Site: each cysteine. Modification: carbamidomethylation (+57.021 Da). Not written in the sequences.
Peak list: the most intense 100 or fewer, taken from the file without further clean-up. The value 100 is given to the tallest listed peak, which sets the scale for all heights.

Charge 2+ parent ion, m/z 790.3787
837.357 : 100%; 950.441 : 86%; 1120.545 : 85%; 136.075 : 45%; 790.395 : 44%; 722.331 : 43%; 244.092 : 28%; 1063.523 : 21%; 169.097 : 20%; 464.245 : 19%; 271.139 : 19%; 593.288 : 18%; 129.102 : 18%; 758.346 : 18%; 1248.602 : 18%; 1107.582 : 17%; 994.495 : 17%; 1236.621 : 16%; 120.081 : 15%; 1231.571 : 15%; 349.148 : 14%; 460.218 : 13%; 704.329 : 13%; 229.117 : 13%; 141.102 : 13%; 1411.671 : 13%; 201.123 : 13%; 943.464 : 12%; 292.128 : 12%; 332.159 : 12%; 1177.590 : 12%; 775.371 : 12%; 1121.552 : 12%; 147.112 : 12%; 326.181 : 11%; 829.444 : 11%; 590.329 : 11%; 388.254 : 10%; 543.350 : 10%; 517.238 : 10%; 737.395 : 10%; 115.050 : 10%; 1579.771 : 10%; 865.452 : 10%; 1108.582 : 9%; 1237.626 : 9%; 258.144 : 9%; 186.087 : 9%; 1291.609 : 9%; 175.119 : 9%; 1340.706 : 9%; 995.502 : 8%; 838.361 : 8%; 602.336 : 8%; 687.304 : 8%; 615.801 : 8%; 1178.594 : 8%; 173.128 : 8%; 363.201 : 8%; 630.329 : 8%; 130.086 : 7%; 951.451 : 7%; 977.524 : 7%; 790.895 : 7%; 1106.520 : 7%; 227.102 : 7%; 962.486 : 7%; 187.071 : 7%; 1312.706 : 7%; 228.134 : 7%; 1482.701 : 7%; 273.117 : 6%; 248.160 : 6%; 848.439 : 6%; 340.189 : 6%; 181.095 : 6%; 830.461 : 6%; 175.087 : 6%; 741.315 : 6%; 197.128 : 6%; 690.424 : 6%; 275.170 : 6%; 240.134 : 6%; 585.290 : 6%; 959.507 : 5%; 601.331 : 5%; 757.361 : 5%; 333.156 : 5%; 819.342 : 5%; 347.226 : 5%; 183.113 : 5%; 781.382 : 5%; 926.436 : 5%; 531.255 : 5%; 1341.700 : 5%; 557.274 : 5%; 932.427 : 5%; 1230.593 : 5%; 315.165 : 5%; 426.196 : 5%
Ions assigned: y7 at 837.357, y8 at 950.441, y10 at 1120.545, imm(Y) at 136.075, y6 at 722.331, y9 at 1063.523, b2 at 169.097, y4 at 464.245, y5 at 593.288, y11 at 1248.602, y11-NH3 at 1231.571, int(YQG) at 349.148, b4 at 460.218, int(ID) at 229.117, a2 at 141.102, y12 at 1411.671, int(ID-CO) at 201.123, int(YQ) at 292.128, b3 at 332.159, y10 M+1 at 1121.552, b5 at 517.238, int(QG) at 186.087, y1 at 175.119, y7 M+1 at 838.361, y11-H2O²⁺ at 615.801, y3 at 363.201, b6 at 630.329, y8 M+1 at 951.451, y13 at 1482.701, y7-H2O at 819.342, p-H2O²⁺ at 781.382, y8-H2O at 932.427, y11-H2O at 1230.593
Matches:
- PAYQGLIDEETSTR (confidence 0.99)
Formula: C67H106N18O26; Theoretical neutral mass: 1578.7526 Da; Mass error: -6.1 ppm; Explained intensity: 52%; Backbone bonds with an ion: 12 of 13; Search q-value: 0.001; Precursor neutral mass: 1578.743 Da; Specificity: one end was not made by the enzyme; Order taken from the database: S12-T13

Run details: Species of origin: Segatella baroniae B14. Sample conditions: strain: B14; material: cells; medium: M2-B. Cleavage enzyme: trypsin. The spectra come from Q Exactive HF, and fragmentation was by HCD.